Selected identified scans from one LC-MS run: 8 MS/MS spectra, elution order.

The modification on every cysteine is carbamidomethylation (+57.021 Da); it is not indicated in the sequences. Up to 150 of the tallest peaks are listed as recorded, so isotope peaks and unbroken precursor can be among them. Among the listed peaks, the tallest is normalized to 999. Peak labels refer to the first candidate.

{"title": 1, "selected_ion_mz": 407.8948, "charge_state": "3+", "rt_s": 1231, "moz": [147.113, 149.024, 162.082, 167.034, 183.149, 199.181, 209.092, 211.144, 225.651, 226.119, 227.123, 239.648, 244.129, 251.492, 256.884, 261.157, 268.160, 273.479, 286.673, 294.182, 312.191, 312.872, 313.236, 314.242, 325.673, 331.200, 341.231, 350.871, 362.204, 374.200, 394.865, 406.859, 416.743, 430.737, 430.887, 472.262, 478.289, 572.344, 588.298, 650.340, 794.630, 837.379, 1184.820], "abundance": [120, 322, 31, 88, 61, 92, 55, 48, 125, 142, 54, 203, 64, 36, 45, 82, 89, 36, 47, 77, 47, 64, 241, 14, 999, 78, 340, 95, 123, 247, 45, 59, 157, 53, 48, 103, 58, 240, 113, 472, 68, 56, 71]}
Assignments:
- 147.113: y1 +K
- 261.157: y2 +N
- 362.204: y3 +T
- 572.344: y5 +PL
- 286.673: y5^2+
- 341.231: b3 +RAI
- 478.289: b4 +H
- 239.648: b4^2+
- 268.160: b5^2+ +G
- 650.340: b6 +D
- 325.673: b6^2+
- 374.200: b7^2+ +P
- 430.737: b8^2+ +L
- 244.129: y2-17
- 472.262: b9-18^2+
- 313.236: a3
- 183.149: internal-PL-28
- 211.144: internal-PL
- 294.182: internal-PLT-18
- 312.191: internal-PLT
- 314.242: a3 isotope
Suggested sequence: RAIHGDPLTNK
How sure: 99%
Error: +0.0 ppm
Explained intensity: 66%
Bond coverage: 8 of 10
Measured neutral mass: 1220.663 Da

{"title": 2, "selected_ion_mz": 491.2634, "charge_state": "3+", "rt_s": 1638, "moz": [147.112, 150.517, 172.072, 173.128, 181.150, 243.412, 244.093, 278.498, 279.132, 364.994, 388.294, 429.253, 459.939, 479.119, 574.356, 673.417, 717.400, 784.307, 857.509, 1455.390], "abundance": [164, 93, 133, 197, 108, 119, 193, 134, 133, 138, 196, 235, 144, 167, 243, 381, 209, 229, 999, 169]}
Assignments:
- 147.112: y1 +K
- 388.294: y3 +LK
- 574.356: y5 +AD
- 673.417: y6 +V
- 857.509: y8 +PS
- 429.253: y8^2+
- 173.128: a2
- 172.072: internal-GN
- 244.093: internal-NE
Suggested sequence: LSGNENPSVADLKK
How sure: 90%
Error: +0.4 ppm
Explained intensity: 62%
Bond coverage: 5 of 13
Measured neutral mass: 1470.768 Da

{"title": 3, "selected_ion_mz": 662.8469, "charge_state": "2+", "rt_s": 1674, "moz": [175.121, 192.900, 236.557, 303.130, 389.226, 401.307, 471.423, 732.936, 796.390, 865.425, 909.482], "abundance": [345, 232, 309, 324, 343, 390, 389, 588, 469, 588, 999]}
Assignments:
- 175.121: y1 +R
- 796.390: y6
- 909.482: y7 +L
- 303.130: b4
Suggested sequence: STGGILDQSYKR
How sure: 90%
Error: +0.7 ppm
Explained intensity: 43%
Bond coverage: 4 of 11
Measured neutral mass: 1323.679 Da

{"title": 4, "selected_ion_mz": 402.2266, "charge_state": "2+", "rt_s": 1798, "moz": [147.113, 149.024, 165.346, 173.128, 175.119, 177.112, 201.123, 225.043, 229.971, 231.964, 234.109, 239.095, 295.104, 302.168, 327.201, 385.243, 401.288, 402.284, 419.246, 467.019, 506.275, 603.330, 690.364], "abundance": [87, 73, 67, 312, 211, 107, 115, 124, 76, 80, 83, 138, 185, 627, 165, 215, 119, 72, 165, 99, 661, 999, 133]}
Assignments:
- 175.119: y1 +R
- 419.246: y3 +ML
- 506.275: y4 +S
- 603.330: y5 +P
- 302.168: y5^2+
- 690.364: y6 +S
- 201.123: b2 +LS
- 173.128: a2
Suggested sequence: LSPSMLR
How sure: 98%
Error: +1.9 ppm
Explained intensity: 66%
Bond coverage: 5 of 6
Measured neutral mass: 802.439 Da

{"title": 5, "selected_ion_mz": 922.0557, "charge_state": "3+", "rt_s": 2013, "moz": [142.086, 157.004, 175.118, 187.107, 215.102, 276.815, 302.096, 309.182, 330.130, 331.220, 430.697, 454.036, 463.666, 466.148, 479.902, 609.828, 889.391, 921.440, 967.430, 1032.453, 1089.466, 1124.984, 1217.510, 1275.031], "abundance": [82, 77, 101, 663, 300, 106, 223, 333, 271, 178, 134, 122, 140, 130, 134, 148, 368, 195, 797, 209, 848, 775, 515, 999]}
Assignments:
- 175.118: y1 +R
- 331.220: y2 +R
- 430.697: y7^2+
- 889.391: y16^2+
- 967.430: y18^2+ +GV
- 1089.466: y20^2+ +DE
- 1124.984: y21^2+ +A
- 215.102: b2 +DV
- 330.130: b3 +D
- 187.107: a2
- 302.096: internal-DAD
Suggested sequence: DVDADADEGVNSPSSFPNSPDDSDRR
How sure: 90%
Error: -1.4 ppm
Explained intensity: 59%
Bond coverage: 9 of 25
Species: Arabidopsis thaliana
Measured neutral mass: 2763.145 Da

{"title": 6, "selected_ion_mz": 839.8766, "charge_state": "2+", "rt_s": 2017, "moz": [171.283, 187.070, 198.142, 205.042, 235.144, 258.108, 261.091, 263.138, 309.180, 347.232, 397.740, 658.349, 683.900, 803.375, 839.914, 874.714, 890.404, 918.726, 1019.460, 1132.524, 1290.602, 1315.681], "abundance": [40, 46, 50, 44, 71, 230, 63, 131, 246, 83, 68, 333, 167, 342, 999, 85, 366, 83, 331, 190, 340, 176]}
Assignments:
- 347.232: y3 +SIK
- 803.375: y7
- 890.404: y8 +S
- 1019.460: y9 +E
- 1132.524: y10 +L
- 1290.602: y12 +GT
- 258.108: b3 +AGE
- 187.070: internal-GE
- 261.091: internal-EM
Suggested sequence: AGEMGTLESPDDESIK
How sure: 90%
Error: -1.0 ppm
Explained intensity: 44%
Bond coverage: 7 of 15
Measured neutral mass: 1677.739 Da

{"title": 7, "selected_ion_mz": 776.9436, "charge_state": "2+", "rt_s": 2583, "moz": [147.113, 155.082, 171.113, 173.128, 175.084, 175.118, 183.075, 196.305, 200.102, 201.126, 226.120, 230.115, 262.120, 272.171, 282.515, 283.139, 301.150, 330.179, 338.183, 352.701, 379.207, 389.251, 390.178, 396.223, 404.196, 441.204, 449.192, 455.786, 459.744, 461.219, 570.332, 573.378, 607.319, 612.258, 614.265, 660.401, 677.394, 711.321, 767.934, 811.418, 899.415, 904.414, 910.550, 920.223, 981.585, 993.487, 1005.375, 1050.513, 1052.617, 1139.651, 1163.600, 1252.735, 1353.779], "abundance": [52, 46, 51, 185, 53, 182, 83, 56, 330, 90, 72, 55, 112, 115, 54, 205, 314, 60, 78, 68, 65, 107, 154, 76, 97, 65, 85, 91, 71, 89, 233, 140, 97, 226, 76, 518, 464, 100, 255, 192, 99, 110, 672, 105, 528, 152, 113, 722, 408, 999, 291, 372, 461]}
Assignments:
- 175.118: y1 +R
- 389.251: y3 +LT
- 573.378: y5 +AL
- 660.401: y6 +S
- 910.550: y8 +HI
- 981.585: y9 +A
- 1052.617: y10 +A
- 1139.651: y11 +S
- 570.332: y11^2+
- 1252.735: y12 +L
- 1353.779: y13 +T
- 677.394: y13^2+
- 200.102: b2 +AQ
- 301.150: b3 +T
- 183.075: b2-17
- 283.139: b3-18
- 396.223: b4-18
- 767.934: precursor-18^2+
- 230.115: internal-QT
- 338.183: internal-HIS
Suggested sequence: AQTLSAAHISALLTR
How sure: 99%
Error: -0.4 ppm
Explained intensity: 62%
Bond coverage: 10 of 14
Species: Arabidopsis thaliana
Measured neutral mass: 1551.873 Da

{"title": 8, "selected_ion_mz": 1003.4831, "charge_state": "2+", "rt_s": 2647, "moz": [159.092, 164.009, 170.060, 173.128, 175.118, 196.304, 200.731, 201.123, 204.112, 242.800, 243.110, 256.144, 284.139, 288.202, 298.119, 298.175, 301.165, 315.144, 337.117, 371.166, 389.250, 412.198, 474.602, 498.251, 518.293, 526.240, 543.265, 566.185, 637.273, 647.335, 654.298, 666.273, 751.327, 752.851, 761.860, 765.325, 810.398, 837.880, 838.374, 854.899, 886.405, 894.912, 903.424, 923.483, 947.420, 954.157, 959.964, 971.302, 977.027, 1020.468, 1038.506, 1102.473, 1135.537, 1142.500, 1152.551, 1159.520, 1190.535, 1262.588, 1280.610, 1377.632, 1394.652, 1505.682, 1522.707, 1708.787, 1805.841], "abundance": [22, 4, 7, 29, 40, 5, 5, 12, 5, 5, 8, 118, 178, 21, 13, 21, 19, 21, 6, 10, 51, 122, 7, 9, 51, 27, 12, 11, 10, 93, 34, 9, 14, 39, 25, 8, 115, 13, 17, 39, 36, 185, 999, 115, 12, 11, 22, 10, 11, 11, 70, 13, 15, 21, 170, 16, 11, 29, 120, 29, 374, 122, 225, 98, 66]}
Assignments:
- 175.118: y1 +R
- 288.202: y2 +L
- 389.250: y3 +T
- 518.293: y4 +E
- 647.335: y5 +E
- 810.398: y6 +Y
- 923.483: y7 +L
- 1038.506: y8 +D
- 1152.551: y9 +N
- 1280.610: y10 +Q
- 1394.652: y11 +N
- 1522.707: y12 +Q
- 761.860: y12^2+
- 1708.787: y13 +W
- 854.899: y13^2+
- 1805.841: y14 +P
- 903.424: y14^2+
- 959.964: y15^2+ +L
- 201.123: b2 +SL
- 298.175: b3 +P
- 1262.588: y10-18
- 1377.632: y11-17
- 1505.682: y12-17
- 752.851: y12-18^2+
- 894.912: y14-17^2+
- 173.128: a2
- 243.110: internal-QN
- 256.144: internal-PW-28
- 284.139: internal-PW
- 315.144: internal-WQ
- 371.166: internal-QNQ
- 412.198: internal-PWQ
- 526.240: internal-PWQN
- 654.298: internal-PWQNQ
- 159.092: imm W
Suggested sequence: SLPWQNQNDLYEETLR
How sure: 99%
Error: -1.2 ppm
Explained intensity: 91%
Bond coverage: 15 of 15
Measured neutral mass: 2004.952 Da

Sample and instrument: Taxon: Arabidopsis thaliana. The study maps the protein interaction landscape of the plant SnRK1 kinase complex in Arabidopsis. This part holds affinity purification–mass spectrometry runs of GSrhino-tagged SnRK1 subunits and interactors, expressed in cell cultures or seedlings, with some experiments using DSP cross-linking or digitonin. Digest: trypsin.